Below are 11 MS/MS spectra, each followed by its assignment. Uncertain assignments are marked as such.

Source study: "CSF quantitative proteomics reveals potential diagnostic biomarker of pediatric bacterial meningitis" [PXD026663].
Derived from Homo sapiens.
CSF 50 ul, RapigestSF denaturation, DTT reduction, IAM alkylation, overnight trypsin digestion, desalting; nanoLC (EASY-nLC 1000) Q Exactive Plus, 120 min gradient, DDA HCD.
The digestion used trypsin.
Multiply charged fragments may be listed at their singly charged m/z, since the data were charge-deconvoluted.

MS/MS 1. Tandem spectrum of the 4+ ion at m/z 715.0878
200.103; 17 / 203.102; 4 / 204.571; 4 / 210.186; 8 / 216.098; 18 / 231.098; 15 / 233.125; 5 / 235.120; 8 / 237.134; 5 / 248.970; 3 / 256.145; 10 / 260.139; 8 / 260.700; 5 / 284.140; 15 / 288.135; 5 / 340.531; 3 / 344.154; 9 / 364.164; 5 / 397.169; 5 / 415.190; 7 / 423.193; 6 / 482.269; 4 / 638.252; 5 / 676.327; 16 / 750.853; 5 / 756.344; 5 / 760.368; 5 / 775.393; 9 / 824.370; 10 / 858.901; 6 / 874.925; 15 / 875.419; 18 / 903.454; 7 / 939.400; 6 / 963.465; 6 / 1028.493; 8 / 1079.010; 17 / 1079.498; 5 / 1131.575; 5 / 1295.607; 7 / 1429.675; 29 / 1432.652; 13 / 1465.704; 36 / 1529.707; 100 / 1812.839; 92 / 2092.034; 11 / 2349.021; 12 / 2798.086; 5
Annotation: 423.193 y3, 824.370 y7, 939.400 y8, 1295.607 y11, 1432.652 y12, 1529.707 y13, 1812.839 y15, 963.465 y16^2, 216.098 b3, 344.154 b4, 415.190 b5, 760.368 y7-CH4SO, 1465.704 y13-CH4SO, 756.344 y13-H2O^2, 200.103 int. AQ, 203.102 int. TE-CO, 231.098 int. TE, 235.120 int. PH, 256.145 int. PW-CO, 260.139 int. TW-CO, 284.140 int. PW, 288.135 int. TW, 364.164 int. PHE, 775.393 int. PWPHEK
Peptide matches:
* SGAQATWTELPWPHEKVDGALC(cam)M(ox)EK: very likely

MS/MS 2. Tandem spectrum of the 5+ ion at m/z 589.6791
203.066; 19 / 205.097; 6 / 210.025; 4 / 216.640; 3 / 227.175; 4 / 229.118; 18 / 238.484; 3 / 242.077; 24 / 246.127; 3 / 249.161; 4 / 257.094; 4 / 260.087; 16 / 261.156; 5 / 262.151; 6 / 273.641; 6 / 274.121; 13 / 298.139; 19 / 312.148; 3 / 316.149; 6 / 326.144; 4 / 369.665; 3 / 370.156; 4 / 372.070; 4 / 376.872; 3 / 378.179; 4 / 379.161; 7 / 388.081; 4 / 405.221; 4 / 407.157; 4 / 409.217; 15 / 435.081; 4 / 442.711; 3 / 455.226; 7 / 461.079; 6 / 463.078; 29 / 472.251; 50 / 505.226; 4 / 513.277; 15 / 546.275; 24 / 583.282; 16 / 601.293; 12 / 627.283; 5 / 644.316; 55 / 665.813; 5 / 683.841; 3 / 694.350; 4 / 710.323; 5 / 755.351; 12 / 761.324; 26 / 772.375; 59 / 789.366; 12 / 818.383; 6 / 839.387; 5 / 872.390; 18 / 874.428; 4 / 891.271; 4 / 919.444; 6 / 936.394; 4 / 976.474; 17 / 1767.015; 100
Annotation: 262.151 y2, 409.217 y3, 546.275 y4, 273.641 y4^2, 789.366 y6, 936.394 y7, 839.387 y20^3, 229.118 b2, 316.149 b3, 298.139 b3-H2O
Peptide matches:
* IDSLLENDRQQTHMLDVM(ox)QDHFSR: very likely
* IDSLLENDRQQTHM(ox)LDVMQDHFSR: long shot
Same sequence; the site is what is uncertain.

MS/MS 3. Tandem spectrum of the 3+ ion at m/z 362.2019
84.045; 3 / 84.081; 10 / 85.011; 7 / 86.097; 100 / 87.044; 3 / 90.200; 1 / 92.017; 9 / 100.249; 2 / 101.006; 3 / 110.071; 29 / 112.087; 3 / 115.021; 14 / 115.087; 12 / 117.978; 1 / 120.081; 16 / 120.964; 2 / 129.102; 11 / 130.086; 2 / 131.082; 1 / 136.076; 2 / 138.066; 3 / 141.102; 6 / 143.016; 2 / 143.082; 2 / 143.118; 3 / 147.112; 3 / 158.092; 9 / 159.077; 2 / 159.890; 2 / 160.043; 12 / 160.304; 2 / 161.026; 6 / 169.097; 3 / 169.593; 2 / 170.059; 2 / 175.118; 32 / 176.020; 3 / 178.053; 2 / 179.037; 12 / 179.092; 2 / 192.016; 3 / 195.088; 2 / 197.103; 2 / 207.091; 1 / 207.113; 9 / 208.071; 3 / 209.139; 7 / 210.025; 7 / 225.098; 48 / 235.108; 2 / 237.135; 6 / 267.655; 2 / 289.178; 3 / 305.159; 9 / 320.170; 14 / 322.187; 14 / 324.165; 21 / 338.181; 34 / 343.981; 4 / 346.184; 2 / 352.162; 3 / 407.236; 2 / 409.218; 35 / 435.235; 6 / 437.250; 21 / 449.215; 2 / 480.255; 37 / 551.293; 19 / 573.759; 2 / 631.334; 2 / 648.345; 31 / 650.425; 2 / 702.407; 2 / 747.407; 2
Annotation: 175.118 y1, 322.187 y2, 409.218 y3, 480.255 y4, 551.293 y5, 648.345 y6, 747.407 y7, 338.181 b3, 169.593 b3^2, 437.250 b4, 267.655 b5^2, 158.092 y1-NH3, 305.159 y2-NH3, 320.170 b3-H2O, 115.087 int. AA-CO, 131.082 int. AS-CO, 141.102 int. PA-CO, 143.082 int. AA, 159.077 int. AS, 169.097 int. PA, 197.103 int. SH-CO, 207.113 int. SF-CO, 209.139 int. HV-CO, 225.098 int. SH, 235.108 int. SF, 237.135 int. HV, 324.165 int. SHV, 86.097 immonium L/I, 110.071 immonium H, 112.087 immonium R-NH3, 120.081 immonium F
Peptide matches:
* ISHVPAASFR: near certain

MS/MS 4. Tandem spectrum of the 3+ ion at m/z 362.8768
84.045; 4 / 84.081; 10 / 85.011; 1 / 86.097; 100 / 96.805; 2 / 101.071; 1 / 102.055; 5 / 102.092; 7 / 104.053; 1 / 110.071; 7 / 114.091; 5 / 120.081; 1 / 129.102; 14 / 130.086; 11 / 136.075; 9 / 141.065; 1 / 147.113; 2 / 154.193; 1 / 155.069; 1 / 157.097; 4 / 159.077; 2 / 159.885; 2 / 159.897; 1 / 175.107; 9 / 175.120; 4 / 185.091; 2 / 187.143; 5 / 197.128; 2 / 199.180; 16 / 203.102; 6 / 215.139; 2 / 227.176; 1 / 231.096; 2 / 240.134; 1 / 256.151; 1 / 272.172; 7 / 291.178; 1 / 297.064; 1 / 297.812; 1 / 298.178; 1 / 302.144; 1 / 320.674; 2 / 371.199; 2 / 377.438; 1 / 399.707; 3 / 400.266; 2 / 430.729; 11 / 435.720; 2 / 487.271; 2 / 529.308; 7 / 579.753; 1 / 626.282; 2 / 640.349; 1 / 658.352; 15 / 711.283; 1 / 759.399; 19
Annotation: 175.120 y1, 272.172 y2, 400.266 y3, 529.308 y4, 658.352 y5, 759.399 y6, 430.729 y7^2, 487.271 y8^2, 227.176 b2, 256.151 y4-H2O^2, 640.349 y5-H2O, 320.674 y5-H2O^2, 371.199 y6-H2O^2, 199.180 a2, 175.107 int. TT-CO, 185.091 int. TT-H2O, 187.143 int. LT-CO, 197.128 int. LT-H2O, 203.102 int. TT, 215.139 int. LT, 231.096 int. TE, 84.045 immonium E-H2O, 84.081 immonium K-NH3, 86.097 immonium L/I, 102.055 immonium E
Peptide matches:
* LLTTEEKPR: near certain

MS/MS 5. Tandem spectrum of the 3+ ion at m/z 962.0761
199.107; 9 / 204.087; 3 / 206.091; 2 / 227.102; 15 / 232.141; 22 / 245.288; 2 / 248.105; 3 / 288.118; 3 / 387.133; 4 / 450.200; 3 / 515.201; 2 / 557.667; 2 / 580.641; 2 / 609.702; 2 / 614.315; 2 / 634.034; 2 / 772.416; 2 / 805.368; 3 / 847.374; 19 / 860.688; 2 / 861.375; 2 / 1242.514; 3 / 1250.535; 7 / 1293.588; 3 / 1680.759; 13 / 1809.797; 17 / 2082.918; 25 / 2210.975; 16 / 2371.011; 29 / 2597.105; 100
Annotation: 232.141 y2, 847.374 y8, 1293.588 y12, 805.368 y14^2, 1680.759 y15, 1809.797 y16, 2082.918 y18, 2210.975 y19, 2371.011 y20, 1250.535 y21^2, 2597.105 y22, 288.118 b3, 199.107 int. EP-CO, 227.102 int. EP, 387.133 int. PEC(cam)
Peptide matches:
* TGEPEC(cam)QC(cam)LEAC(cam)RPSYVPVC(cam)GSDGR: very likely

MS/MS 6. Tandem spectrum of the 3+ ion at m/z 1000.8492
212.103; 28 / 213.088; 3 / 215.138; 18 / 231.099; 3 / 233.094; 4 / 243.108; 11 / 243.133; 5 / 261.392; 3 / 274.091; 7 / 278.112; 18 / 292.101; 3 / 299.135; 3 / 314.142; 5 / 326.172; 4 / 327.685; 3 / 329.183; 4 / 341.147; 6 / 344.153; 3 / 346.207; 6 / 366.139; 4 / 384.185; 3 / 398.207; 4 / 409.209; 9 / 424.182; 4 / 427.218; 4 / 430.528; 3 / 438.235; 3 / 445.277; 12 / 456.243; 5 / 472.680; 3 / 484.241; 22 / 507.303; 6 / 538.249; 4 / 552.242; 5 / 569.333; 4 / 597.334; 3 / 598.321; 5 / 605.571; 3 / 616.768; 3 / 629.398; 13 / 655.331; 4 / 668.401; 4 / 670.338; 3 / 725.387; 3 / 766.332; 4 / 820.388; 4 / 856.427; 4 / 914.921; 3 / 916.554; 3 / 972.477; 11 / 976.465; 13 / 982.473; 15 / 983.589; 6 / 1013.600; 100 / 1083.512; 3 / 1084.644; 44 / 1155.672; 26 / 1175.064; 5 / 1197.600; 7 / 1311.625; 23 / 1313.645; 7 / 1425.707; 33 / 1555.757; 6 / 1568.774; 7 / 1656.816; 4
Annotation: 346.207 y3, 445.277 y4, 629.398 y6, 916.554 y9, 1013.600 y10, 507.303 y10^2, 1084.644 y11, 1155.672 y12, 278.112 b2, 329.183 y3-NH3, 569.333 y12-H2O^2, 341.147 int. PDQ, 344.153 int. TNQ, 424.182 int. PNPD, 456.243 int. PSSIA, 552.242 int. PNPDQ
Peptide matches:
* YNPNPDQSVSVTVTTNQAAPSSIALVQAK: very likely

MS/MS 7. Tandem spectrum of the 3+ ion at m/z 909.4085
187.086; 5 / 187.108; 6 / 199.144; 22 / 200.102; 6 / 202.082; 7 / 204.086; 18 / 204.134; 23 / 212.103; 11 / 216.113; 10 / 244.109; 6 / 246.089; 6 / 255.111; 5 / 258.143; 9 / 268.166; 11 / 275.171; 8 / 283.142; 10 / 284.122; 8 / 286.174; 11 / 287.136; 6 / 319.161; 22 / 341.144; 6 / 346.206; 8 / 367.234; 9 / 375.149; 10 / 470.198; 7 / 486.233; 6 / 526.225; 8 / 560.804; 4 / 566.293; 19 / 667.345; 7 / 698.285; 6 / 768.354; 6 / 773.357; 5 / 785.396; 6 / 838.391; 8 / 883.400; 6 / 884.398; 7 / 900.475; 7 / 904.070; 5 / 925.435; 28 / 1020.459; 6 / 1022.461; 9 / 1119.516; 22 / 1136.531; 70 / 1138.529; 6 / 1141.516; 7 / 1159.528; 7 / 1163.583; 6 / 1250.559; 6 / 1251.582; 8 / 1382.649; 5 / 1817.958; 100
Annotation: 275.171 y2, 346.206 y3, 566.293 y5, 667.345 y6, 838.391 y8, 925.435 y9, 1136.531 y11, 1250.559 y12, 200.102 b2, 486.233 b5, 1159.528 b11, 258.143 y2-NH3, 1022.461 y10-NH3, 1119.516 y11-NH3, 283.142 b3-H2O, 284.122 b3-NH3, 341.144 b4-NH3, 526.225 b6-NH3, 768.354 b8-NH3, 1141.516 b11-H2O, 202.082 int. NS, 212.103 int. NP, 216.113 int. GW-CO, 244.109 int. GW, 246.089 int. MN, 287.136 int. TGQ, 375.149 int. WMG, 470.198 int. PNSGN
Peptide matches:
* QATGQGLEWMGWMNPNSGNTGYAQK: very likely

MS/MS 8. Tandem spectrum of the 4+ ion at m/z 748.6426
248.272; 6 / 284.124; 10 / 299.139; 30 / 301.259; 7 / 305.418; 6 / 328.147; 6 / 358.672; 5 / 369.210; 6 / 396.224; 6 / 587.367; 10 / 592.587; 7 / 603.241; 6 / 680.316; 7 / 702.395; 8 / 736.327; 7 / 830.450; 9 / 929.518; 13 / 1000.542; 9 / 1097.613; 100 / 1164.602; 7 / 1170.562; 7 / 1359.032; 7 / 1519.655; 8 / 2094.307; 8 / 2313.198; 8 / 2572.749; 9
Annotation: 587.367 y4, 702.395 y5, 830.450 y6, 929.518 y7, 1000.542 y8, 1097.613 y9, 328.147 b3, 369.210 int. TPAV, 396.224 int. QPLG
Peptide matches:
* TPEC(cam)PSHTQPLGVYLLTPAVQDLWLR: very likely

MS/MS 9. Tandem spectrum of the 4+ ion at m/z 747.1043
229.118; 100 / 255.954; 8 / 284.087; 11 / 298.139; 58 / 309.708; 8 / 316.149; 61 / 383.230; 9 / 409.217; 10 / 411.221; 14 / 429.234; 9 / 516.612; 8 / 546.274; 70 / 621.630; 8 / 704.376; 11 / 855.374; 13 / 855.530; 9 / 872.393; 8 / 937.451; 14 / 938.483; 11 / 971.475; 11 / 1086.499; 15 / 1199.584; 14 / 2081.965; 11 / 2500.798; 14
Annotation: 1086.499 y9, 409.217 b4, 938.483 b8, 872.393 b14^2
Peptide matches:
* IHTGERPFRC(cam)TLC(cam)DRTFNNSSNFR: toss-up

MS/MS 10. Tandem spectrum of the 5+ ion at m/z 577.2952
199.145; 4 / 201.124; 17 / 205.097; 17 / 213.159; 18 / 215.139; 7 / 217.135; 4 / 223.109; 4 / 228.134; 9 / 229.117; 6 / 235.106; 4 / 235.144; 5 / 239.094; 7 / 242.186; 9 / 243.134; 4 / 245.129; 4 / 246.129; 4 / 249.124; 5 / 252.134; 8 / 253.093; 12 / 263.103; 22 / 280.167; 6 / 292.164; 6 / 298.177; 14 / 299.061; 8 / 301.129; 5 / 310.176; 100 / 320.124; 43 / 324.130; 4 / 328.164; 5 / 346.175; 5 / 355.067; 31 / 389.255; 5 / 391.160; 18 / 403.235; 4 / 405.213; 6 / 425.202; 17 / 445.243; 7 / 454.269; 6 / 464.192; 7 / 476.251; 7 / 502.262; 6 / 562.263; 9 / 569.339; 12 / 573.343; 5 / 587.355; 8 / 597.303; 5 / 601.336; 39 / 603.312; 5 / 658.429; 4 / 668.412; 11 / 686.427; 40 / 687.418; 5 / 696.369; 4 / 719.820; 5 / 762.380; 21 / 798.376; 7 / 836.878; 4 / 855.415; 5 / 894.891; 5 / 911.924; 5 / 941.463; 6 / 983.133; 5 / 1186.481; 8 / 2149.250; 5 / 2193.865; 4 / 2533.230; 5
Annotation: 310.176 y2, 425.202 y3, 562.263 y4, 762.380 y6, 719.820 y12^2, 911.924 y16^2, 242.186 b2, 389.255 b3, 587.355 b5, 686.427 b6, 292.164 y2-H2O, 235.144 b4-NH3^2, 569.339 b5-H2O, 668.412 b6-H2O, 658.429 a6, 228.134 int. VAG, 280.167 int. PTV-H2O, 298.177 int. PTV, 320.124 int. GFD, 324.130 int. GHE, 328.164 int. FPT-H2O, 346.175 int. FPT, 391.160 int. AGFD, 445.243 int. FPTV
Peptide matches:
* IKFPTVVAGFDLVGHEDTGHSLHDYK: very likely

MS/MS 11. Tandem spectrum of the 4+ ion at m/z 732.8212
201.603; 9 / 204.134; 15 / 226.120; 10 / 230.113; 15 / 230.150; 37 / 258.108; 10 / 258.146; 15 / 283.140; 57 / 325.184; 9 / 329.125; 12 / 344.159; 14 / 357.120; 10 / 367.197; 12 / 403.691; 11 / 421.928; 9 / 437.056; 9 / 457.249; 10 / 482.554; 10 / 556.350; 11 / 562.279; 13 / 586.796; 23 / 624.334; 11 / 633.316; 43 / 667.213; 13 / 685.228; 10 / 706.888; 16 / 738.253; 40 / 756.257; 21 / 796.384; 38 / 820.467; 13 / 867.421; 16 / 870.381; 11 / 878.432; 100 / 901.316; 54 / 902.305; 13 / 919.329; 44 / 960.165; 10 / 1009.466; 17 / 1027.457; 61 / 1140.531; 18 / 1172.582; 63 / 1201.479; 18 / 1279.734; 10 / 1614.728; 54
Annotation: 204.134 y2, 367.197 y3, 624.334 y5, 796.384 y7, 867.421 y8, 1027.457 y9, 1140.531 y10, 1614.728 y14, 685.228 b5, 756.257 b6, 919.329 b7, 1201.479 b10, 667.213 b5-H2O, 738.253 b6-H2O, 901.316 b7-H2O, 230.113 int. TQ, 230.150 int. EK-CO, 258.146 int. EK, 283.140 int. PGQ, 344.159 int. TQN
Peptide matches:
* EEC(cam)EHAYPGQITQNMLC(cam)AGDEKYGK: near certain